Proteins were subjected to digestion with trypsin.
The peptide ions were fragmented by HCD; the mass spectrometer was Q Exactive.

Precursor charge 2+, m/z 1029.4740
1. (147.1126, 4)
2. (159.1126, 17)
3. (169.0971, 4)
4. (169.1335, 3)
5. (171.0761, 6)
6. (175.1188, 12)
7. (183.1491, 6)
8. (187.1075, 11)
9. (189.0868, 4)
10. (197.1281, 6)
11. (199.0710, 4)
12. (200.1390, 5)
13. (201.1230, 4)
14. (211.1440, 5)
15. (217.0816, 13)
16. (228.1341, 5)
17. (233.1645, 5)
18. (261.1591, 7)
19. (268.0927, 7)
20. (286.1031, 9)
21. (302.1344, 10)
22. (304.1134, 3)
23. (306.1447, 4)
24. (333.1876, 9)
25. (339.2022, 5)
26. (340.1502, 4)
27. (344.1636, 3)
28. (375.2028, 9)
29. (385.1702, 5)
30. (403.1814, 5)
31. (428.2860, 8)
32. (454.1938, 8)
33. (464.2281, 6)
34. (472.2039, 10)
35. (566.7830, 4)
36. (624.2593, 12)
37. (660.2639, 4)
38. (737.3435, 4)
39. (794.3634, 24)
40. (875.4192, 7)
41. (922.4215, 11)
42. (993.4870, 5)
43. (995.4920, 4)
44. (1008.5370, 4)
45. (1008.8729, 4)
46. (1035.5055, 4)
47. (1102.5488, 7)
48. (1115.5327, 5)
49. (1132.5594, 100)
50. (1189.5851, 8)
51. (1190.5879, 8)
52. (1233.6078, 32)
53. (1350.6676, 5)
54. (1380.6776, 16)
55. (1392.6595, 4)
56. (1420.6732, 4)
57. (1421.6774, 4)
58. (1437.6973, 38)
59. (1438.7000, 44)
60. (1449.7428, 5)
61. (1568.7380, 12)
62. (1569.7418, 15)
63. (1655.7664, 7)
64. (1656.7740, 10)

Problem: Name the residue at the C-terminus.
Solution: R, that is, arginine.

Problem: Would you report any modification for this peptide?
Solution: Yes. Modification list: carbamidomethylation on C15.

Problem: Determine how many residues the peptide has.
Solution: Length: 19 residues.

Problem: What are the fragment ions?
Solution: 159.1126 a2; 169.0971 b2-H2O; 171.0761 int(TS-H2O); 175.1188 y1; 183.1491 int(PL-CO); 187.1075 b2; 189.0868 int(TS); 199.0710 int(DT-H2O); 211.1440 int(PL); 217.0816 int(DT); 286.1031 int(DTS-H2O); 302.1344 b3; 304.1134 int(DTS); 306.1447 int(GFT); 333.1876 y3; 339.2022 int(PLQ); 385.1702 b4-H2O; 403.1814 b4; 464.2281 y4; 472.2039 b5-H2O; 566.7830 y10^2; 624.2593 y5; 660.2639 b7-H2O; 737.3435 y6; 794.3634 y7; 922.4215 y8; 1035.5055 y9; 1115.5327 y10-NH3; 1132.5594 y10; 1233.6078 y11; 1380.6776 y12; 1420.6732 y13-NH3; 1421.6774 y13-NH3+i; 1437.6973 y13; 1438.7000 y13+i; 1568.7380 y14; 1569.7418 y14+i; 1655.7664 y15; 1656.7740 y15+i

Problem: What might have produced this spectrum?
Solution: SVDTSMGFTPLQGLC[Carbamidomethyl]MGTR
Certainty: 0.99

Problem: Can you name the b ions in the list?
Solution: b2, b3 and b4.